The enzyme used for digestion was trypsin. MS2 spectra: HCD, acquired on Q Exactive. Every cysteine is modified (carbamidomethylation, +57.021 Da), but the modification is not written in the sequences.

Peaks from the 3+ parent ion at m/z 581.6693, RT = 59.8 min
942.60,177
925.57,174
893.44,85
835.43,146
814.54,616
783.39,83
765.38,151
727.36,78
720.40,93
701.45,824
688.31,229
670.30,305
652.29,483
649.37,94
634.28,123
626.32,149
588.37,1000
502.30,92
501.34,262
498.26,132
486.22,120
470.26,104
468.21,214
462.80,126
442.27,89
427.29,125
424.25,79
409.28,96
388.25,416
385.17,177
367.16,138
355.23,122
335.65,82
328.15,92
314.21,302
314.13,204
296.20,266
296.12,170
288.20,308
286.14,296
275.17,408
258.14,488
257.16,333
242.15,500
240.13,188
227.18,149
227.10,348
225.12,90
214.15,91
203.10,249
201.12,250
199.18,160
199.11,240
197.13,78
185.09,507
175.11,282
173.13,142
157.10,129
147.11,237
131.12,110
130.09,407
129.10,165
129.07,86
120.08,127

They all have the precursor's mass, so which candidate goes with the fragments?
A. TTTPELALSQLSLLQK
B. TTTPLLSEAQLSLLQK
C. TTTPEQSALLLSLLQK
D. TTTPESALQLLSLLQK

TTTPESALQLLSLLQK (D).

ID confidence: 99%
Identified fragments: {"y5": 588.37, "y6": 701.45, "y7": 814.54, "b2-H2O": 185.09, "internal-LQ": 242.15, "y2-NH3": 258.14, "y3": 388.25, "y2": 275.17, "y1-NH3": 130.09, "internal-PE": 227.10, "y2-H2O": 257.16, "b7-H2O": 670.30, "internal-LLS": 314.21, "b3-H2O": 286.14, "a2": 175.11, "internal-LLS-H2O": 296.20, "y4": 501.34, "internal-LS": 201.12, "b2": 203.10, "internal-TP": 199.11, "y1": 147.11, "b7": 688.31, "internal-PES": 314.13, "internal-PESA": 385.17, "y8": 942.60, "y8-NH3": 925.57, "internal-PES-H2O": 296.12, "y1-H2O": 129.10, "internal-LL-CO": 199.18, "internal-LL": 227.18, "internal-LS-CO": 173.13, "internal-PESAL": 498.26, "y8-H2O++": 462.80, "internal-LLSL": 427.29, "internal-LQL": 355.23, "internal-TPE": 328.15, "internal-LQ-CO": 214.15, "internal-QLLS": 442.27, "b8-H2O": 783.39}